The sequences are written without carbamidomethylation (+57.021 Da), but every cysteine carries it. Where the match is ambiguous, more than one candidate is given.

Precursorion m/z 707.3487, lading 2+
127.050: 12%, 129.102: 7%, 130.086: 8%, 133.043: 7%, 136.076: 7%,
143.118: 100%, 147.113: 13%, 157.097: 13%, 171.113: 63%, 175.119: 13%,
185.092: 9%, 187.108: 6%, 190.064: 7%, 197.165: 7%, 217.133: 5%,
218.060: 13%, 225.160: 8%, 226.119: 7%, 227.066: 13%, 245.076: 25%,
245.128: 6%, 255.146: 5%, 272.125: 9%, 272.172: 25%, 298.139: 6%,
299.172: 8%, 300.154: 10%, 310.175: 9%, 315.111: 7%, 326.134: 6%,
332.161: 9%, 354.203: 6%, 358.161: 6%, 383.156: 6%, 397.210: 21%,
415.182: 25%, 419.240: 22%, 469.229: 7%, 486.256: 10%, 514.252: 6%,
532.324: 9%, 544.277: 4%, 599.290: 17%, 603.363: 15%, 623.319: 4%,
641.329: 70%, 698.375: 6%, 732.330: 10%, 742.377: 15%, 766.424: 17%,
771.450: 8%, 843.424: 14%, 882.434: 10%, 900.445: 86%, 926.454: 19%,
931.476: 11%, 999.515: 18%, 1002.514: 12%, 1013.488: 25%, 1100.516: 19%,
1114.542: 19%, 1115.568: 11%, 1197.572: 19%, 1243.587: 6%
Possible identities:
- GLEDVGTTPFSYK - firm
Modified residues: none
Calculated monoisotopic mass: 1412.6824 Da
Intensity explained: 61%
Bond coverage: 11 of 12
Protein: Nidogen-1 (NID1, P14543)
Location: 304-316
Taxon: Homo sapiens
Neutral mass: 1412.683 Da
Order not shown by the fragments: G1-L2
Peak labels: 143.118 = a2, 900.445 = y8, 641.329 = y5, 171.113 = b2, 415.182 = b4, 245.076 = internal-ED, 397.210 = y3, 1114.542 = y10, 999.515 = y9, 742.377 = y6, 843.424 = y7, 147.113 = y1, 157.097 = internal-VG, 227.066 = internal-ED-H2O, 486.256 = a5, 882.434 = y8-H2O, 300.154 = b3, 272.125 = internal-DVG, 310.175 = y2, 332.161 = internal-PFS, 130.086 = y1-NH3, 129.102 = y1-H2O, 136.076 = Y immonium, 514.252 = b5, 1243.587 = y11, 245.128 = internal-PF, 358.161 = internal-LED, 217.133 = internal-PF-CO, 623.319 = y5-H2O, 544.277 = y4
Looks chimeric with: CGPSSCYALFPR (2+), giving 175.119 = y1, 218.060 = b2, 272.172 = y2, 315.111 = b3, 419.240 = y3, 532.324 = y4, 603.363 = y5, 766.424 = y6, 926.454 = y7, 1013.488 = y8, 1100.516 = y9, 1197.572 = y10

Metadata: The sample comes from Homo sapiens. Sample conditions: material: urine; clinical group: healthy; extract: protein fraction (ultrafiltration retentate, digested); fraction: fraction 3-5; method: LC-MS/MS, Q Exactive. The experiment used HCD for fragmentation.